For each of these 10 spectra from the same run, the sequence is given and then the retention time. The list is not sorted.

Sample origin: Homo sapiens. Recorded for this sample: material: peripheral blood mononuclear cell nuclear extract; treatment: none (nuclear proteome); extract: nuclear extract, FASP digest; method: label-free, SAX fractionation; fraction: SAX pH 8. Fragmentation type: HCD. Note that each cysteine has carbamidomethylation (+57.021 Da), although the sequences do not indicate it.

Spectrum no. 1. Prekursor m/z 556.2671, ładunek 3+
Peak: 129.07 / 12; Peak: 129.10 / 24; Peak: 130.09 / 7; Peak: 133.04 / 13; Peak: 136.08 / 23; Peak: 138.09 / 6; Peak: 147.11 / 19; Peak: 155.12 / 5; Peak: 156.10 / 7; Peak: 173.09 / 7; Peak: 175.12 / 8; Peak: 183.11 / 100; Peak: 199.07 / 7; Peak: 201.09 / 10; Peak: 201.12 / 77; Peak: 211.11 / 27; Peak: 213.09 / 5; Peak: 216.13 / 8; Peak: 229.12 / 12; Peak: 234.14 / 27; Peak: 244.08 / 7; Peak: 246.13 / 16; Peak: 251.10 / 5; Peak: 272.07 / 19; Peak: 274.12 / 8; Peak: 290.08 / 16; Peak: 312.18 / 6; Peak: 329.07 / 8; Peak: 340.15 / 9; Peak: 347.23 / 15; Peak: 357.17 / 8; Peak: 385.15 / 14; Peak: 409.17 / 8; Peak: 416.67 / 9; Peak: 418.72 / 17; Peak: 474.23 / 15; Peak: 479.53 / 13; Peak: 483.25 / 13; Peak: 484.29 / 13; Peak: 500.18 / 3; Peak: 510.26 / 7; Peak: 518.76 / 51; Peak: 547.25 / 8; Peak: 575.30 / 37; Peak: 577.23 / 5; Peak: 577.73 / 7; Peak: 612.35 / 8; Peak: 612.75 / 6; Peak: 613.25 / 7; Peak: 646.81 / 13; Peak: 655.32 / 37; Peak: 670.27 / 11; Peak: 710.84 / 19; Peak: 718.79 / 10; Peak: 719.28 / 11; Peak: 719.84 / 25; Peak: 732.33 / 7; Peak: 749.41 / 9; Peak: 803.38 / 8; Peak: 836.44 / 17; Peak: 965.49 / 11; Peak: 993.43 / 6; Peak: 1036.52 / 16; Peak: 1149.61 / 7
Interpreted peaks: y1 +K at 147.11, y2 +S at 234.14, y3 +L at 347.23, y4 +H at 484.29, y5 +Q at 612.35, y6 +H at 749.41, y7 +S at 836.44, y7²⁺ at 418.72, y8 +E at 965.49, y8²⁺ at 483.25, y9 +A at 1036.52, y9²⁺ at 518.76, y10 +L at 1149.61, y10²⁺ at 575.30, y11²⁺ +C at 655.32, y12²⁺ +E at 719.84, b2 +EV at 229.12, y1-H2O at 129.10, y1-NH3 at 130.09, y2-H2O at 216.13, y8-H2O²⁺ at 474.23, y11-NH3²⁺ at 646.81, y12-H2O²⁺ at 710.84, b2-H2O at 211.11, b3-H2O at 340.15, b4-H2O at 500.18, a2 at 201.12, internal-AE-CO at 173.09, internal-AE at 201.09, internal-CL-CO at 246.13, internal-EC-H2O at 272.07, internal-CL at 274.12, internal-EC at 290.08, imm(C(cam)) at 133.04
Putative peptide: EVECLAESHQHLSK
Estimated confidence: firm, 99%
RT: 40.0 min

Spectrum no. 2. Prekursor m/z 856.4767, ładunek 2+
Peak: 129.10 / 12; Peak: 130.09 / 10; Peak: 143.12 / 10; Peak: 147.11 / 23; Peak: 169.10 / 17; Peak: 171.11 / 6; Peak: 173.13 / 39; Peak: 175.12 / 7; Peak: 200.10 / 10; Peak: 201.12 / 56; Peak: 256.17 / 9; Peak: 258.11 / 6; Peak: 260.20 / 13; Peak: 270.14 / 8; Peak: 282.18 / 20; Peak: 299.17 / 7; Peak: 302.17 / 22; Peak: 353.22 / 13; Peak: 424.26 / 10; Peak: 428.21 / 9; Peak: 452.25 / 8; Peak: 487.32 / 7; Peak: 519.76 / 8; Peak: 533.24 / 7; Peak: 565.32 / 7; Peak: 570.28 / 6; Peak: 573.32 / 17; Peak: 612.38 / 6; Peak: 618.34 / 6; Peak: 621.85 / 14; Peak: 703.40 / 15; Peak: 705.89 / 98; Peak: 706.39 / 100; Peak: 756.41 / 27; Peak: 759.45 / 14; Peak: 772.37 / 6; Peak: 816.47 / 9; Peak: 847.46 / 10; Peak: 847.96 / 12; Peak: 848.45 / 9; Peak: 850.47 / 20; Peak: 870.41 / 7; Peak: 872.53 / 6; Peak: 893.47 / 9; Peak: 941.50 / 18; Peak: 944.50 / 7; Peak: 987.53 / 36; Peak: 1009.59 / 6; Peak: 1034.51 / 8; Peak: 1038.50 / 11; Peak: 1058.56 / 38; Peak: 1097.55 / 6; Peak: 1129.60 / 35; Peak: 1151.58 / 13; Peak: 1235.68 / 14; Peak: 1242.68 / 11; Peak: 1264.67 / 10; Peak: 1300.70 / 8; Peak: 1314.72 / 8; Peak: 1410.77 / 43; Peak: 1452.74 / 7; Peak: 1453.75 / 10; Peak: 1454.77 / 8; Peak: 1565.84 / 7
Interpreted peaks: y1 +K at 147.11, y2 +I at 260.20, y4 +NL at 487.32, y6 +SE at 703.40, y7 +F at 850.47, y8 +H at 987.53, y9 +A at 1058.56, y10 +A at 1129.60, y11 +L at 1242.68, y11²⁺ at 621.85, y13 +PA at 1410.77, y13²⁺ at 705.89, y14²⁺ +T at 756.41, b2 +SL at 201.12, b3 +T at 302.17, b14 at 1452.74, b15 +I at 1565.84, y1-H2O at 129.10, y1-NH3 at 130.09, b5-H2O at 452.25, a2 at 173.13, precursor-H2O²⁺ at 847.46, precursor-NH3²⁺ at 847.96, internal-PA at 169.10, internal-ALA at 256.17, internal-TPA at 270.14, internal-PAL at 282.18, internal-PALA at 353.22, internal-PALAA at 424.26, y13²⁺ iso1 at 706.39, b14 iso1 at 1453.75
Putative peptide: SLTPALAAHFSENLIK
Estimated confidence: firm, 99%
RT: 226.5 min

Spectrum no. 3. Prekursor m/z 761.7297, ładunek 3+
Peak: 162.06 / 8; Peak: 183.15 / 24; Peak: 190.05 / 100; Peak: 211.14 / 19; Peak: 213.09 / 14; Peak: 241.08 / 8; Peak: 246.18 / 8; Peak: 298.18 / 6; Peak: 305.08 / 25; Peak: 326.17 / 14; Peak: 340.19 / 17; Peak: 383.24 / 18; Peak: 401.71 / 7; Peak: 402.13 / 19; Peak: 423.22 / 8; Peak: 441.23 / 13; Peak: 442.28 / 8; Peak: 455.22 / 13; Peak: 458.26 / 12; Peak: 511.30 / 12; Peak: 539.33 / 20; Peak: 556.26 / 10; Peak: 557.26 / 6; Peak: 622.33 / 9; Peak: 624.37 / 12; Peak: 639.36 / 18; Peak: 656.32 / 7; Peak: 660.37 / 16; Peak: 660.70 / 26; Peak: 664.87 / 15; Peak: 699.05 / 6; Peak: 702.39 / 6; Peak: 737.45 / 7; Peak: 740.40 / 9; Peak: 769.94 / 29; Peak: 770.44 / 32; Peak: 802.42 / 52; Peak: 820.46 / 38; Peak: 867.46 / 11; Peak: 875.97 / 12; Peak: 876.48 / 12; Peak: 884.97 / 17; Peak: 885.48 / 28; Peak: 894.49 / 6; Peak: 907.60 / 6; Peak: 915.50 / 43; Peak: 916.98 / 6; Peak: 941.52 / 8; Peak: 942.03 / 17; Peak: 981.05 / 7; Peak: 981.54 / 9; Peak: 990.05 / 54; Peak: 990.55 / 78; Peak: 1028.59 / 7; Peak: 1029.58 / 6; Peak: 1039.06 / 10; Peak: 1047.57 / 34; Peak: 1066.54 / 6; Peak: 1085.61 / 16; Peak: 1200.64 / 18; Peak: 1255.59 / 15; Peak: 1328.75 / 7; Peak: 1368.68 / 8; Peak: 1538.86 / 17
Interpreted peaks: y2 +VK at 246.18, y3 +H at 383.24, y4 +Q at 511.30, y5 +Q at 639.36, y6 +Y at 802.42, y6²⁺ at 401.71, y7 +L at 915.50, y7²⁺ at 458.26, y8 +I at 1028.59, y9 +G at 1085.61, y10 +D at 1200.64, y11²⁺ +K at 664.87, y13 +PI at 1538.86, y13²⁺ at 769.94, y14²⁺ +T at 820.46, y15²⁺ +E at 884.97, y16²⁺ +L at 941.52, y17²⁺ +P at 990.05, y17³⁺ at 660.37, y18²⁺ +D at 1047.57, b1 +(+42.01)-M(+15.99) at 190.05, b2 +D at 305.08, b3 +P at 402.13, b11 at 1255.59, b12 +I at 1368.68, y5-NH3 at 622.33, y15-H2O²⁺ at 875.97, y15-NH3²⁺ at 876.48, y17-H2O²⁺ at 981.05, y17-NH3²⁺ at 981.54, y18-NH3²⁺ at 1039.06, b2-CH4SO at 241.08, a1 at 162.06, precursor-CH4SO³⁺ at 740.40, internal-PL-CO at 183.15, internal-PL at 211.14, internal-DP at 213.09, internal-DPL at 326.17, internal-PLE at 340.19, internal-PLET at 441.23, internal-DPLE at 455.22, internal-PIKDGI at 624.37, y17³⁺ iso1 at 660.70, y13²⁺ iso1 at 770.44, y15²⁺ iso1 at 885.48, y16²⁺ iso1 at 942.03, y17²⁺ iso1 at 990.55
Putative peptide: (+42.01)-M(+15.99)DPLETPIKDGILYQQHVK
Estimated confidence: firm, 99%
RT: 223.9 min

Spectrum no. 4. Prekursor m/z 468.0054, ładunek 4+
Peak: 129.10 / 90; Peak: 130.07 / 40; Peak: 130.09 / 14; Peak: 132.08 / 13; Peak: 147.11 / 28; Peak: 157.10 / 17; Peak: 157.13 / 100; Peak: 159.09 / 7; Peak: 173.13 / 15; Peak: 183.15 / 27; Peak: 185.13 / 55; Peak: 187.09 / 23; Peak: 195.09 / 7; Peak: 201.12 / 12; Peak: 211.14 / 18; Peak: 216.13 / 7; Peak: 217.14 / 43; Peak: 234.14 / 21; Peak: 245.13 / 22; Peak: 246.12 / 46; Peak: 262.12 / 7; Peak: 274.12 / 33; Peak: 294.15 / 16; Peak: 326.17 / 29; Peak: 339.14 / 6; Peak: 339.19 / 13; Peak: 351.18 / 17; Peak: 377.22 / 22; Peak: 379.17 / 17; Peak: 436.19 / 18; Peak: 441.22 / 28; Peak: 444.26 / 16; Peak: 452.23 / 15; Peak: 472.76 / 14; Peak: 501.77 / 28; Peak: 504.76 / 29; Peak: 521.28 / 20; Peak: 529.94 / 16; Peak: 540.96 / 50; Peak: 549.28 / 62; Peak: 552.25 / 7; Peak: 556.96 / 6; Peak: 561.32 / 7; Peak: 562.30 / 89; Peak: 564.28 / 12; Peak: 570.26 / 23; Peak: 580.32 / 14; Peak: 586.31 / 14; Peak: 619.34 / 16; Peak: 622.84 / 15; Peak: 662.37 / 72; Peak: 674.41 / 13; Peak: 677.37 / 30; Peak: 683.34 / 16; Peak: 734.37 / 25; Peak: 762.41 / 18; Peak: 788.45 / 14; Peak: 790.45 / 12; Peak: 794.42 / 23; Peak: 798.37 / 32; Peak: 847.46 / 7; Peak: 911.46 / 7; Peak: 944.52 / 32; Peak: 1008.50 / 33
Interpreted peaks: y1 +K at 147.11, y2 +M(+15.99) at 294.15, y3 +F at 441.22, y4 +E at 570.26, y5 +I at 683.34, y6 +D at 798.37, y7 +L at 911.46, y8²⁺ +P at 504.76, y14²⁺ at 794.42, y14³⁺ at 529.94, y15³⁺ +P at 562.30, b2 +IA at 185.13, y1-H2O at 129.10, y1-NH3 at 130.09, y3-CH4SO at 377.22, y4-H2O at 552.25, y5-CH4SO at 619.34, y6-CH4SO at 734.37, y7-CH4SO at 847.46, y8-CH4SO²⁺ at 472.76, y14-CH4SO²⁺ at 762.41, a2 at 157.13, internal-PLD at 326.17, internal-SGHG at 339.14, internal-PSGH at 379.17, internal-PSGHG at 436.19, internal-PSGHGL at 549.28
Putative peptide: IAPSGHGLKPLDIEFM(+15.99)K
Estimated confidence: firm, 99%
RT: 153.8 min

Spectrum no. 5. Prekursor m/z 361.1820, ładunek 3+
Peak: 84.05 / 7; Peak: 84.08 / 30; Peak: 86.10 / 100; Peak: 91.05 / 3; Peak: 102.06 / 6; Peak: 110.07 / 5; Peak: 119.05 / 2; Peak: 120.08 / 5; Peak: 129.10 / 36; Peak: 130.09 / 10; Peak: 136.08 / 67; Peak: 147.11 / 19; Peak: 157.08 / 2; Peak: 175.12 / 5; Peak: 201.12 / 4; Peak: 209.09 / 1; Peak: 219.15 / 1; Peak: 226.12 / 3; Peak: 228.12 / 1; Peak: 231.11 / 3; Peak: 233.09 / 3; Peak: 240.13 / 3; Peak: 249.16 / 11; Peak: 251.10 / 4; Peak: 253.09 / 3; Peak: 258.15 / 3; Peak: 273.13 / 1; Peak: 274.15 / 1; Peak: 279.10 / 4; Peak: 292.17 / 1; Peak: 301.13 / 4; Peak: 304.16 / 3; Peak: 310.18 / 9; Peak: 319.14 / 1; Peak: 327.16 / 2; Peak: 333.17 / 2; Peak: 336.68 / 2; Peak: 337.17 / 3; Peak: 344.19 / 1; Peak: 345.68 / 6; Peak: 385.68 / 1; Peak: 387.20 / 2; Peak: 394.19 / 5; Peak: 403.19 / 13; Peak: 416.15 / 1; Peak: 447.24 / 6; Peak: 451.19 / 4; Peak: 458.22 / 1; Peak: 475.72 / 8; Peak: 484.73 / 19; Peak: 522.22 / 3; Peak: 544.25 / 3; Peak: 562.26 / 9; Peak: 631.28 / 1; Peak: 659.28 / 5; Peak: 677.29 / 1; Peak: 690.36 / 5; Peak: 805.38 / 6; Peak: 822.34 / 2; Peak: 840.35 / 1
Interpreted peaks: y1 +K at 147.11, y2 +Y at 310.18, y3 +H at 447.24, y4 +D at 562.26, y5 +K at 690.36, y5²⁺ at 345.68, y6 +D at 805.38, y6²⁺ at 403.19, y7²⁺ +Y at 484.73, y1-H2O at 129.10, y1-NH3 at 130.09, y2-H2O at 292.17, y4-H2O at 544.25, y5-H2O²⁺ at 336.68, y5-NH3²⁺ at 337.17, y6-H2O²⁺ at 394.19, y7-H2O²⁺ at 475.72, a2 at 249.16, internal-YD-CO at 251.10, internal-DH at 253.09, internal-HY-CO at 273.13, internal-YD at 279.10, internal-HY at 301.13, internal-DHY at 416.15, internal-YDKD at 522.22, imm(K-NH3) at 84.08, imm(L/I) at 86.10, imm(H) at 110.07, imm(Y) at 136.08
Putative peptide: LYDKDHYK
Estimated confidence: firm, 99%
RT: 12.3 min

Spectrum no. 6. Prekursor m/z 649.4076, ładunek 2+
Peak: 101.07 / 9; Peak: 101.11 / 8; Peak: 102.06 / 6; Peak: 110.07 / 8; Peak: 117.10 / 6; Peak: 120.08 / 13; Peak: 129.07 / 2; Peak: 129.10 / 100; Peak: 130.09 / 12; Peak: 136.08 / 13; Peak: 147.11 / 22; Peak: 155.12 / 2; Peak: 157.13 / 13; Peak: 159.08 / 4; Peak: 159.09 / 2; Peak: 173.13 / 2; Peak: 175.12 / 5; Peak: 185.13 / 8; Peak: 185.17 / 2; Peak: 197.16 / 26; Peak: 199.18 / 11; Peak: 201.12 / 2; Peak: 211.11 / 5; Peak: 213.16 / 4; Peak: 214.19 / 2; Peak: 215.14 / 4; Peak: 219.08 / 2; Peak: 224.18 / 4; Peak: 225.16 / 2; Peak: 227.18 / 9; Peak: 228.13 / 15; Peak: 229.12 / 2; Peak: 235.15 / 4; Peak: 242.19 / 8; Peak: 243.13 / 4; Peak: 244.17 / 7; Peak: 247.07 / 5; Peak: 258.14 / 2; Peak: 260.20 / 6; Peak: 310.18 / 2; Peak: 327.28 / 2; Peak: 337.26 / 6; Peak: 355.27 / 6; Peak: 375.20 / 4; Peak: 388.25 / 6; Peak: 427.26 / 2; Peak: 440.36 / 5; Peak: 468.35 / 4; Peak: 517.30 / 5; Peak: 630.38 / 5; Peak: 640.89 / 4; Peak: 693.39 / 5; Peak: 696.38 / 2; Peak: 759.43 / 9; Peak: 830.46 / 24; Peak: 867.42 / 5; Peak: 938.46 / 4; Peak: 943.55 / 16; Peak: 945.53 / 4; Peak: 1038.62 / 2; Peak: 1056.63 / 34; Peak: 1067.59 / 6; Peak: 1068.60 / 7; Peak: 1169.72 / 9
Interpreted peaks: y1 +K at 147.11, y2 +L at 260.20, y3 +Q at 388.25, y4 +E at 517.30, y5 +L at 630.38, y6 +E at 759.43, y7 +A at 830.46, y8 +L at 943.55, y9 +L at 1056.63, y10 +I at 1169.72, b2 +KI at 242.19, b3 +L at 355.27, b4 +L at 468.35, b9 at 1038.62, y1-H2O at 129.10, y1-NH3 at 130.09, b2-H2O at 224.18, b2-NH3 at 225.16, b3-H2O at 337.26, a1 at 101.11, a2 at 214.19, a3 at 327.28, a4 at 440.36, precursor-NH3²⁺ at 640.89, internal-LLAE at 427.26, imm(Q) at 101.07, imm(E) at 102.06
Putative peptide: KILLAELEQLK
Estimated confidence: firm, 99%
RT: 206.4 min

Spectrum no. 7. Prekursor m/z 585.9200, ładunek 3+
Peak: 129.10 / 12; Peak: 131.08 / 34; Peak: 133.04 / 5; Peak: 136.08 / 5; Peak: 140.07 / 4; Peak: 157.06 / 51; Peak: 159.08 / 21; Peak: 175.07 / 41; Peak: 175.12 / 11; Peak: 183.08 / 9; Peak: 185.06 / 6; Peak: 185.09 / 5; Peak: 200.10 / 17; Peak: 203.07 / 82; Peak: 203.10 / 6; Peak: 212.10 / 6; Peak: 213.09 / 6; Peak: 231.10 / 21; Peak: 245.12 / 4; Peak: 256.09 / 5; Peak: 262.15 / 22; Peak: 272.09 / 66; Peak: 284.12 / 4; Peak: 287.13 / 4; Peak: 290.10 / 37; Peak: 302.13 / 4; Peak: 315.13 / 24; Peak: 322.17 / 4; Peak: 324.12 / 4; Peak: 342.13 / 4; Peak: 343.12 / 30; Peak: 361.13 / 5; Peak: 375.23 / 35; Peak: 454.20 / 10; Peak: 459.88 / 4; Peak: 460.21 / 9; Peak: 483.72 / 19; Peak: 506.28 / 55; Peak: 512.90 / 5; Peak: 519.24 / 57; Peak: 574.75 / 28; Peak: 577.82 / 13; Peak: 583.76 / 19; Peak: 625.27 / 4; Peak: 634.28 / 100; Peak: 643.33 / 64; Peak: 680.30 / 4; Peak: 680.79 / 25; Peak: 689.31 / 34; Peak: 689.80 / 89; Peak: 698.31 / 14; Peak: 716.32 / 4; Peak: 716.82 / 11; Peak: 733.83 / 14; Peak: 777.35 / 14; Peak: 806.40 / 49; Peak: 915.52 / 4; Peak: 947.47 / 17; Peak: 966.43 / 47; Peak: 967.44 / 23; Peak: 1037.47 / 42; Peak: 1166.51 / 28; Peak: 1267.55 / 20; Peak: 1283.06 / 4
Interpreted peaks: y1 +R at 175.12, y2 +S at 262.15, y3 +L at 375.23, y4 +M at 506.28, y5 +H at 643.33, y5²⁺ at 322.17, y6 +Y at 806.40, y7 +C at 966.43, y7²⁺ at 483.72, y8 +A at 1037.47, y8²⁺ at 519.24, y9 +E at 1166.51, y9²⁺ at 583.76, y10 +T at 1267.55, y10²⁺ at 634.28, y11²⁺ +Q at 698.31, y12²⁺ +A at 733.83, y13²⁺ +S at 777.35, b2 +SD at 203.07, b3 +S at 290.10, b4 +A at 361.13, y2-NH3 at 245.12, y9-H2O²⁺ at 574.75, y10-H2O²⁺ at 625.27, y11-H2O²⁺ at 689.31, y11-NH3²⁺ at 689.80, b2-H2O at 185.06, b3-H2O at 272.09, b4-H2O at 343.12, a2 at 175.07, internal-SA-CO at 131.08, internal-SA at 159.08, internal-AQ at 200.10, internal-TE-CO at 203.10, internal-TE-H2O at 213.09, internal-TE at 231.10, internal-TEA-H2O at 284.12, internal-SAQ at 287.13, internal-TEA at 302.13, imm(C(cam)) at 133.04, imm(Y) at 136.08
Putative peptide: SDSAQTEACYHMLSR
Estimated confidence: firm, 99%
RT: 78.8 min

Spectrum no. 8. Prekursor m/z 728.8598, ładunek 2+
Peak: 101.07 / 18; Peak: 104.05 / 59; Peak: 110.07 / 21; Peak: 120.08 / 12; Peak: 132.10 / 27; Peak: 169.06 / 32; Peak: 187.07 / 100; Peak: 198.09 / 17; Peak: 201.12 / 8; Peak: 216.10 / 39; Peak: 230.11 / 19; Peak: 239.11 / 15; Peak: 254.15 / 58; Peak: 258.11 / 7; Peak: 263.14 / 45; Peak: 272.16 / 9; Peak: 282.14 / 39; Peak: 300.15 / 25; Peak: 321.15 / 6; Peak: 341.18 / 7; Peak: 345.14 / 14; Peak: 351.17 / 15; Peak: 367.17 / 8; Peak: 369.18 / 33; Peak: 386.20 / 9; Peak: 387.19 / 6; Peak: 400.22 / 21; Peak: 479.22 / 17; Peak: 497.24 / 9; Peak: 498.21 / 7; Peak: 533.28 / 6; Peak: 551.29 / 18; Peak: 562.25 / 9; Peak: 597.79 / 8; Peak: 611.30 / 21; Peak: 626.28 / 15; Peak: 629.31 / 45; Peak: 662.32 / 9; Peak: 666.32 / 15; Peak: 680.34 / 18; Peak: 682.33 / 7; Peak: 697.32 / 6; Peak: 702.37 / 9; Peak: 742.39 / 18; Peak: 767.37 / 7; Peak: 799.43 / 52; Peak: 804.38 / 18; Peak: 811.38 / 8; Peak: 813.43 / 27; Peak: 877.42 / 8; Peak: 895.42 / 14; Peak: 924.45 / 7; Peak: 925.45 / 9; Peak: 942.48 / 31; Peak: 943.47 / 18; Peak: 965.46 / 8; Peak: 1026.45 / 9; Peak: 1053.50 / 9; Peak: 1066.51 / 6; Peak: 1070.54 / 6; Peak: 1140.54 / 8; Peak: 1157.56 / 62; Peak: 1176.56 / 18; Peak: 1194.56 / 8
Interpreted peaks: y1 +L at 132.10, y2 +M at 263.14, y5 +HTQ at 629.31, y6 +L at 742.39, y7 +A at 813.43, y8 +E at 942.48, y9 +Q at 1070.54, y10 +S at 1157.56, b2 +EG at 187.07, b3 +I at 300.15, b4 +S at 387.19, b9 at 965.46, b10 +T at 1066.51, b11 +Q at 1194.56, b11²⁺ at 597.79, y5-H2O at 611.30, y8-H2O at 924.45, y8-NH3 at 925.45, y9-NH3 at 1053.50, y10-NH3 at 1140.54, b2-H2O at 169.06, b3-H2O at 282.14, b4-H2O at 369.18, b5-H2O at 497.24, b5-NH3 at 498.21, b6-H2O at 626.28, b7-H2O at 697.32, b8-NH3 at 811.38, b11-H2O at 1176.56, a3 at 272.16, internal-SQ-H2O at 198.09, internal-IS at 201.12, internal-SQ at 216.10, internal-TQ at 230.11, internal-HT at 239.11, internal-QE at 258.11, internal-SQE at 345.14, internal-HTQ at 367.17, internal-GISQ at 386.20, imm(Q) at 101.07, imm(M) at 104.05, imm(H) at 110.07
Putative peptide: EGISQEALHTQML
Estimated confidence: firm, 99%
RT: 170.3 min

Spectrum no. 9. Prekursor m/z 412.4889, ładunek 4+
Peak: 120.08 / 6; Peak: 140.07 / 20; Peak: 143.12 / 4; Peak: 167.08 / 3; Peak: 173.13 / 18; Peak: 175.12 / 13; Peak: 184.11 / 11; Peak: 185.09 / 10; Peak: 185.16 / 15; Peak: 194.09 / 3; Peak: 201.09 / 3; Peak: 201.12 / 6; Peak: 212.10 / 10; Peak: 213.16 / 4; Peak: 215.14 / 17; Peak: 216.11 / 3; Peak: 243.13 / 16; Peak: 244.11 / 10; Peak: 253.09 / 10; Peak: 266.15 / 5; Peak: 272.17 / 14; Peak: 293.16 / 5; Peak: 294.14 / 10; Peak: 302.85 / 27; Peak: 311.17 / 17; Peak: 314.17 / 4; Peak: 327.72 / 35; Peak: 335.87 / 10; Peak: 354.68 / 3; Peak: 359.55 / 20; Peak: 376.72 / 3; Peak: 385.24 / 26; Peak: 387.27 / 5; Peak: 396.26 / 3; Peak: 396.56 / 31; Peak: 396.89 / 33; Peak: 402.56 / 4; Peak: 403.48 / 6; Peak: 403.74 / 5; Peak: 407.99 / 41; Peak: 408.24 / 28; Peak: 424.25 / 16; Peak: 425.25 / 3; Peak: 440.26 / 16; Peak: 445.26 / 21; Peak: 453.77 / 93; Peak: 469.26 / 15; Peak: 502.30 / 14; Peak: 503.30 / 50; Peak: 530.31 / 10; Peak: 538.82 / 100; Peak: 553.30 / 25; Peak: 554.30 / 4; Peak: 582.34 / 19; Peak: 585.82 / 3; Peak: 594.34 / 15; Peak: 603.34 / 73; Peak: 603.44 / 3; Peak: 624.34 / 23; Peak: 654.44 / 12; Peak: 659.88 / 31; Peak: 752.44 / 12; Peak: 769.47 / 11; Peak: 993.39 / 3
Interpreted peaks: y1 +R at 175.12, y2 +P at 272.17, y5 +LLR at 654.44, y5²⁺ at 327.72, y6 +D at 769.47, y6²⁺ at 385.24, y7²⁺ +H at 453.77, y7³⁺ at 302.85, y8²⁺ +V at 503.30, y8³⁺ at 335.87, y9²⁺ +A at 538.82, y9³⁺ at 359.55, y10²⁺ +E at 603.34, y10³⁺ at 402.56, y11²⁺ +L at 659.88, y11³⁺ at 440.26, y6-NH3 at 752.44, y6-NH3²⁺ at 376.72, y7-NH3²⁺ at 445.26, y9-NH3²⁺ at 530.31, y10-H2O²⁺ at 594.34, b2-H2O at 212.10, b3-H2O at 311.17, b4-H2O at 424.25, b5-H2O at 553.30, b6-H2O at 624.34, precursor-H2O⁴⁺ at 407.99, precursor-NH3⁴⁺ at 408.24, internal-TV-CO at 173.13, internal-VL-CO at 185.16, internal-EA at 201.09, internal-TV at 201.12, internal-VL at 213.16, internal-LE-CO at 215.14, internal-LE at 243.13, internal-HD at 253.09, internal-LEA at 314.17
Putative peptide: QTVLEAVHDLLRPR
Estimated confidence: firm, 99%
RT: 236.2 min

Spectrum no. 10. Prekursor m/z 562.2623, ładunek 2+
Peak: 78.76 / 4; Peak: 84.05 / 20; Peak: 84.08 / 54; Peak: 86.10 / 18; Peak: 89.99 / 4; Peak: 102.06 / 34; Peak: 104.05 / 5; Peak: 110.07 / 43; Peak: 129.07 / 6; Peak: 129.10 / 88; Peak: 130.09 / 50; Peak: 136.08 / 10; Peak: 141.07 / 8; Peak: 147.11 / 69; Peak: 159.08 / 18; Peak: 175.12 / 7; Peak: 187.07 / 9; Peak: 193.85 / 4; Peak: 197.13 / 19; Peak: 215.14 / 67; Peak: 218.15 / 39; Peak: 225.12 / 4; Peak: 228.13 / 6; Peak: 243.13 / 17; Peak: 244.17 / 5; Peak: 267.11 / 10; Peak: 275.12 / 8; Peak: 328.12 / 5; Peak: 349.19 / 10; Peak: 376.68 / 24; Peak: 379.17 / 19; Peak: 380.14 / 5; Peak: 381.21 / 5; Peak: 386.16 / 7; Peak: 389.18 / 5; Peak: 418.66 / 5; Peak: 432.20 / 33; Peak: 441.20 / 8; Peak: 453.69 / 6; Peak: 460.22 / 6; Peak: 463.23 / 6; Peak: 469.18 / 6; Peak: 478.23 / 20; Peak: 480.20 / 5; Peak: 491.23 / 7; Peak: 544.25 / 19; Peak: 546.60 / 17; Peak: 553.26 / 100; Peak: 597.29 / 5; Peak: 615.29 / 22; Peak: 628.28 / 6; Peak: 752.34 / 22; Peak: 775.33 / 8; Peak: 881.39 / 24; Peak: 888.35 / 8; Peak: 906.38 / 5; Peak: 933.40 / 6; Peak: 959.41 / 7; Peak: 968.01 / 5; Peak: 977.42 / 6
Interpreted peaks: y1 +K at 147.11, y2 +A at 218.15, y3 +M at 349.19, y4 +E at 478.23, y5 +H at 615.29, y6 +H at 752.34, y6²⁺ at 376.68, y7 +E at 881.39, y7²⁺ at 441.20, b2 +EI at 243.13, b6 at 775.33, b7 +M at 906.38, b7²⁺ at 453.69, b8 +A at 977.42, y1-H2O at 129.10, y1-NH3 at 130.09, y4-H2O at 460.22, y5-H2O at 597.29, y7-H2O²⁺ at 432.20, b2-H2O at 225.12, b4-H2O at 491.23, b5-H2O at 628.28, b6-H2O²⁺ at 379.17, b8-H2O at 959.41, b8-H2O²⁺ at 480.20, a1 at 102.06, a2 at 215.14, precursor-H2O²⁺ at 553.26, internal-EH at 267.11, internal-HH at 275.12, internal-HEMA at 469.18, imm(E-H2O) at 84.05, imm(K-NH3) at 84.08, imm(L/I) at 86.10, imm(M) at 104.05, imm(H) at 110.07
Putative peptide: EIEHHEMAK
Estimated confidence: firm, 99%
RT: 8.7 min